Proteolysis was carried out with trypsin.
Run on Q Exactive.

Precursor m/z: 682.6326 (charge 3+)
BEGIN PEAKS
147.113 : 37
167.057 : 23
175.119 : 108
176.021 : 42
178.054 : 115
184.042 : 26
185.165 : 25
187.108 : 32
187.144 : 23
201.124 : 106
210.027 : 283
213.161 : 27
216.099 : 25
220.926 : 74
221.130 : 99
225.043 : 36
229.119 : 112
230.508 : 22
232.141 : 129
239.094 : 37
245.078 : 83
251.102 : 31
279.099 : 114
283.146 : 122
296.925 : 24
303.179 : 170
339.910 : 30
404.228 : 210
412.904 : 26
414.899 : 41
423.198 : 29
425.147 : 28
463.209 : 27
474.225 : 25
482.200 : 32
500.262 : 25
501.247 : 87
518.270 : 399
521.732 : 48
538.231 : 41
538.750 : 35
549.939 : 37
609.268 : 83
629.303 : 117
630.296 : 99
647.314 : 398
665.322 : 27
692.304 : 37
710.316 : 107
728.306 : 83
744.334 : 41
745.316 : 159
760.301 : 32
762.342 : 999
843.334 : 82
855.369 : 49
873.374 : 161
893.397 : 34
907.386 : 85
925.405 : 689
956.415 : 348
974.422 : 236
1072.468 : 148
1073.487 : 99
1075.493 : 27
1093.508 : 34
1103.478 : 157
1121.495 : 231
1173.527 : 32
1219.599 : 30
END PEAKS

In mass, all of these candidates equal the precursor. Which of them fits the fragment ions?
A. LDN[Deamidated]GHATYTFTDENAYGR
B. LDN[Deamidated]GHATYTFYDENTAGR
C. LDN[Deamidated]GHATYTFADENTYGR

Answer: B

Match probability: 95%
Matched peaks: y1 175.119, y2 232.141, y3 303.179, y4 404.228, y5 518.270, y6 647.314, y7 762.342, y8 925.405, y8++ 463.209, y9 1072.468, y10 1173.527, b2 229.119, b5 538.231, b6 609.268, b7 710.316, b8 873.374, b9 974.422, b10 1121.495, y5-H2O 500.262, y5-NH3 501.247, y6-H2O 629.303, y6-NH3 630.296, y7-H2O 744.334, y7-NH3 745.316, y8-H2O 907.386, b7-H2O 692.304, b8-H2O 855.369, b9-H2O 956.415, b10-H2O 1103.478, a2 201.124, a10 1093.508, int. NT 216.099, int. DE 245.078, int. YD-CO 251.102, int. YD 279.099